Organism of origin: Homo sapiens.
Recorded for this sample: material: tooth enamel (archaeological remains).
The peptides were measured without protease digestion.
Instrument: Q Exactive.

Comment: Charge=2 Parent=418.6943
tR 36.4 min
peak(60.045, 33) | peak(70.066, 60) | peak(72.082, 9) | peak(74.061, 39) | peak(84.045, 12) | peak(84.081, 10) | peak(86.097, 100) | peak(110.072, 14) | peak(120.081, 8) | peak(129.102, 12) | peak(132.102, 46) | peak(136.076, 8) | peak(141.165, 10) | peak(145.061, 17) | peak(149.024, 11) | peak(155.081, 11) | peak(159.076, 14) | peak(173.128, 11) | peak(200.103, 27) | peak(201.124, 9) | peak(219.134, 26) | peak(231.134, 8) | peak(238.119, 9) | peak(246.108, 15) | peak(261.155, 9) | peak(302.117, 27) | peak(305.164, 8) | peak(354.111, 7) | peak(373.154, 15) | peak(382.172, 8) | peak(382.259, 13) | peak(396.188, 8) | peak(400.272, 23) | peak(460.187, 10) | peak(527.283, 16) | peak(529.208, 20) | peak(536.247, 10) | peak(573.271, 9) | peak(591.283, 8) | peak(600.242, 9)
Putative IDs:
  SGTPGM[Oxidation]ASL (99%)
Modified residues: oxidation on M6
Molecular formula: C33H57N9O14S
Theoretical neutral mass: 835.3746 Da
Protein's organism: Homo sapiens
Precursor neutral mass: 835.374 Da
Stretches of unproven order: S1-G2, P4-A7
What each peak is: 60.045 = a1; 70.066 = imm. P; 74.061 = imm. T; 86.097 = imm. L/I; 132.102 = y1; 145.061 = b2; 155.081 = internal-PG; 159.076 = internal-GT; 201.124 = y2-H2O; 219.134 = y2; 246.108 = b3; 302.117 = internal-PGM[Oxidation]; 373.154 = internal-PGM[Oxidation]A; 382.172 = b5-H2O; 460.187 = internal-PGM[Oxidation]AS; 527.283 = y6-CH4SO; 529.208 = b6-H2O; 573.271 = y6-H2O; 591.283 = y6; 600.242 = b7-H2O